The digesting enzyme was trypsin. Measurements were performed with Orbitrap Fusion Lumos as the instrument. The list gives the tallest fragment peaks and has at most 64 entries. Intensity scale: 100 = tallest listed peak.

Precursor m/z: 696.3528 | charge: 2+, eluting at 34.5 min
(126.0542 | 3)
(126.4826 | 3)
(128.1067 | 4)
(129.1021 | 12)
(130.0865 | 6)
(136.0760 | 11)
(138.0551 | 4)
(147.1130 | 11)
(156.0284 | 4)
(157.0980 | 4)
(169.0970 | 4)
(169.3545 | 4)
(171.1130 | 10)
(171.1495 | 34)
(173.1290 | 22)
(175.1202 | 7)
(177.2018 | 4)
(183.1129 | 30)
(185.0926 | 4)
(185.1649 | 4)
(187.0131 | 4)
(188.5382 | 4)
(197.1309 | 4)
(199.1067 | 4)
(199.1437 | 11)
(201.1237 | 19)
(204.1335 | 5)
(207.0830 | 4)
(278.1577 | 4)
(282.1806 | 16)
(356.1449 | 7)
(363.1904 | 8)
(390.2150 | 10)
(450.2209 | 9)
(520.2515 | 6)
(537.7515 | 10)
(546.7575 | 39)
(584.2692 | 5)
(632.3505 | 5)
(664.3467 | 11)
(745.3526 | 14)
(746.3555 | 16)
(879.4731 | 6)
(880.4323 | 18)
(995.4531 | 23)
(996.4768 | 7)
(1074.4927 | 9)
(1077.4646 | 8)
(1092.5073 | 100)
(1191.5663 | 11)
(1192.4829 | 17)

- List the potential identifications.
  VTVPDSETLSSEK (almost certain, 99%)

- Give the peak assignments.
  147.1130 [y1] | 363.1904 [y3] | 450.2209 [y4] | 664.3467 [y6] | 880.4323 [y8] | 995.4531 [y9] | 1092.5073 [y10] | 546.7575 [y10²⁺] | 1191.5663 [y11] | 201.1237 [b2] | 129.1021 [y1-H2O] | 130.0865 [y1-NH3] | 1074.4927 [y10-H2O] | 537.7515 [y10-H2O²⁺] | 183.1129 [b2-H2O] | 282.1806 [b3-H2O] | 173.1290 [a2] | 197.1309 [VP internal]